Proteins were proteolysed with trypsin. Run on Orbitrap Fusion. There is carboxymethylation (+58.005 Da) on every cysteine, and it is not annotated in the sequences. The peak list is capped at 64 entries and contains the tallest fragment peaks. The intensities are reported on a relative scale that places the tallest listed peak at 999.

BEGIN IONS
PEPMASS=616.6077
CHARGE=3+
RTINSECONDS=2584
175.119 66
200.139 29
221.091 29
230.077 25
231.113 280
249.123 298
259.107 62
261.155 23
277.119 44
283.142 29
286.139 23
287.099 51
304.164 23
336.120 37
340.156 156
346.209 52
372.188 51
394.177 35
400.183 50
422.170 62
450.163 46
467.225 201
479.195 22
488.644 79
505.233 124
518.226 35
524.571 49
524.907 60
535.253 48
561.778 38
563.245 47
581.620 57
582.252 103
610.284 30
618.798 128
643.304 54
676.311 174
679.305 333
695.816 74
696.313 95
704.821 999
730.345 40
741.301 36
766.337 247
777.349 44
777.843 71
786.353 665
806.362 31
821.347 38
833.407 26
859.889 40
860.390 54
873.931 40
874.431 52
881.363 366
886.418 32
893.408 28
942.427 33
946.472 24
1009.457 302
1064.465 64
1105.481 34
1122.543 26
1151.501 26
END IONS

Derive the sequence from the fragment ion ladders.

The neutral mass calculated from the precursor m/z 616.6077 and charge 3+ is 1846.801 Da.

y series, read from the C-terminus, starting from water plus a proton (19.018):
y1 175.119: +156.101 = R
y2 304.164: +129.045 = E
y3 467.225: +163.061 = Y
y4 582.252: +115.027 = D
y5 679.305: +97.053 = P
y6 766.337: +87.032 = S
y7 881.363: +115.026 = D
y8 1009.457: +128.094 = K
y9 1122.543: +113.086 = L/I
What is left from the last y ion to MH+: 725.27 = a gap (residues unknown)

Result: [gap 725.27]LKDSPDYER, incomplete where a mass is shown. L is written for L/I.

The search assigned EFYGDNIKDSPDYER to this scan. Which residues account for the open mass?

725.27 = EFYGDN (calculated 725.266)
The whole peptide comes to 1846.801 Da, against 1846.801 measured.

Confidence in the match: 99%
Peak identities: 175.119 (y1), 304.164 (y2), 467.225 (y3), 582.252 (y4), 679.305 (y5), 340.156 (y5++), 766.337 (y6), 881.363 (y7), 1009.457 (y8), 505.233 (y8++), 1122.543 (y9), 561.778 (y9++), 618.798 (y10++), 676.311 (y11++), 704.821 (y12++), 786.353 (y13++), 524.571 (y13+++), 859.889 (y14++), 277.119 (b2), 610.284 (y10-NH3++), 695.816 (y12-H2O++), 696.313 (y12-NH3++), 777.349 (y13-H2O++), 777.843 (y13-NH3++), 259.107 (b2-H2O), 422.170 (b3-H2O), 479.195 (b4-H2O), 821.347 (b7-H2O), 1064.465 (b9-H2O), 1151.501 (b10-H2O), 249.123 (a2), 221.091 (internal YG), 230.077 (internal DN), 287.099 (internal GDN), 336.120 (internal YGD), 400.183 (internal GDNI), 450.163 (internal YGDN), 524.907 (y13+++ 13C), 860.390 (y14++ 13C)